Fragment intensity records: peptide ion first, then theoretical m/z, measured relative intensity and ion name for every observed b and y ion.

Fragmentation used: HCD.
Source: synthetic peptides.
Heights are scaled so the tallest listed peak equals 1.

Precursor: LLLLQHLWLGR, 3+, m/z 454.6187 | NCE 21
-----
227.175 | 0.220 b2
232.140 | 0.010 y2
340.259 | 0.030 b3
345.224 | 0.020 y3
391.227 | 0.030 y6(2+)
455.256 | 0.040 y7(2+)
511.798 | 0.150 y8(2+)
531.304 | 0.040 y4
568.340 | 1.000 y9(2+)
624.882 | 0.190 y10(2+)
644.388 | 0.010 y5
781.447 | 0.040 y6
909.505 | 0.010 y7
-----

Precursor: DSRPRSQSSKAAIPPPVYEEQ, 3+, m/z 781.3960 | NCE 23
-----
147.076 | 0.119 y1
276.119 | 0.071 y2
568.225 | 0.048 y4
636.326 | 0.048 b12(2+)
692.868 | 1.000 b13(2+)
741.395 | 0.119 b14(2+)
789.921 | 0.048 b15(2+)
861.399 | 0.048 y7
887.982 | 0.238 b17(2+)
958.452 | 0.310 y8
969.513 | 0.167 b18(2+)
1034.035 | 0.190 b19(2+)
1098.556 | 0.119 b20(2+)
-----

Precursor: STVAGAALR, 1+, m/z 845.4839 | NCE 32
-----
175.119 | 1.000 y1
288.203 | 0.100 y2
359.240 | 0.080 y3
416.214 | 0.140 b5
487.251 | 0.200 b6
558.288 | 0.210 b7
-----

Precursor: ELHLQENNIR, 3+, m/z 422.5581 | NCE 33
-----
175.119 | 1.000 y1
288.203 | 0.655 y2
380.193 | 0.309 b3
402.246 | 0.764 y3
512.270 | 0.055 y8(2+)
516.289 | 0.636 y4
621.336 | 0.109 b5
645.331 | 0.273 y5
750.378 | 0.036 b6
773.390 | 0.055 y6
886.474 | 0.073 y7
-----

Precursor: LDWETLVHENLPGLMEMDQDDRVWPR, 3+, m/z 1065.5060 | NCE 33
-----
175.119 | 0.150 y1
272.172 | 0.150 y2
357.214 | 0.200 y5(2+)
414.727 | 0.100 y6(2+)
458.251 | 0.100 y3
536.270 | 0.180 y8(2+)
544.240 | 0.100 b4
557.319 | 0.090 y4
645.288 | 0.150 b5
659.304 | 0.150 y10(2+)
713.421 | 0.230 y5
828.448 | 0.130 y6
922.925 | 0.620 y15(2+)
979.467 | 0.130 y16(2+)
1036.488 | 0.390 y17(2+)
1071.533 | 0.140 y8
1101.009 | 0.380 y18(2+)
1169.539 | 1.000 y19(2+)
1219.073 | 0.400 y20(2+)
1275.615 | 0.130 y21(2+)
1317.600 | 0.120 y10
1326.139 | 0.110 y22(2+)
-----

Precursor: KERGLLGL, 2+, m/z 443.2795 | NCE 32
-----
132.102 | 0.720 y1
189.123 | 1.000 y2
236.137 | 0.020 b4(2+)
258.145 | 0.010 b2
292.679 | 0.220 b5(2+)
302.207 | 0.090 y3
349.221 | 0.580 b6(2+)
377.732 | 0.230 b7(2+)
414.246 | 0.080 b3
471.267 | 0.090 b4
584.352 | 0.510 b5
628.414 | 0.160 y6
697.436 | 0.520 b6
754.457 | 0.410 b7
757.457 | 0.410 y7
-----

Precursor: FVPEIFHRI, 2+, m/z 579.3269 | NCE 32
-----
132.102 | 0.030 y1
247.144 | 0.090 b2
288.203 | 0.030 y2
407.732 | 0.030 y6(2+)
425.262 | 0.120 y3
456.259 | 1.000 y7(2+)
572.330 | 0.380 y4
685.414 | 0.500 y5
814.457 | 0.260 y6
911.510 | 0.920 y7
-----

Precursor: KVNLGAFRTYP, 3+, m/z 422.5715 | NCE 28
-----
116.071 | 1.000 y1
228.171 | 0.040 b2
256.663 | 0.060 b5(2+)
279.134 | 0.030 y2
342.214 | 0.240 b3
443.767 | 0.110 b8(2+)
455.298 | 0.120 b4
494.290 | 0.210 b9(2+)
512.319 | 0.140 b5
519.772 | 0.010 y9(2+)
536.283 | 0.070 y4
575.822 | 0.200 b10(2+)
683.351 | 0.250 y5
754.388 | 0.160 y6
811.410 | 0.090 y7
924.494 | 0.030 y8
987.573 | 0.010 b9
-----

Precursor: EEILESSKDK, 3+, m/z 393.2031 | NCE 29
-----
147.113 | 0.190 y1
239.137 | 0.010 y4(2+)
259.092 | 0.070 b2
262.140 | 0.150 y2
282.653 | 0.150 y5(2+)
347.174 | 0.090 y6(2+)
372.177 | 0.010 b3
390.235 | 0.090 y3
403.716 | 0.430 y7(2+)
460.258 | 0.090 y8(2+)
477.267 | 0.180 y4
564.299 | 1.000 y5
693.341 | 0.850 y6
806.425 | 0.320 y7
-----

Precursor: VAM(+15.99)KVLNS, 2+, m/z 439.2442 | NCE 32
-----
106.050 | 0.460 y1
171.113 | 1.000 b2
220.093 | 0.420 y2
318.148 | 0.270 b3
333.177 | 0.120 y3
389.710 | 0.150 y7(2+)
446.243 | 0.770 b4
545.312 | 0.320 b5
560.340 | 0.610 y5
658.396 | 0.330 b6
707.376 | 0.640 y6
778.413 | 0.780 y7
-----

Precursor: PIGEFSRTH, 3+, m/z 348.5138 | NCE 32
-----
156.077 | 0.610 y1
207.116 | 0.040 y3(2+)
211.144 | 0.070 b2
257.124 | 0.180 y2
268.166 | 0.060 b3
324.167 | 0.280 y5(2+)
413.226 | 0.110 y3
417.199 | 0.130 y7(2+)
500.258 | 0.700 y4
647.326 | 0.990 y5
776.369 | 0.150 y6
833.390 | 1.000 y7
-----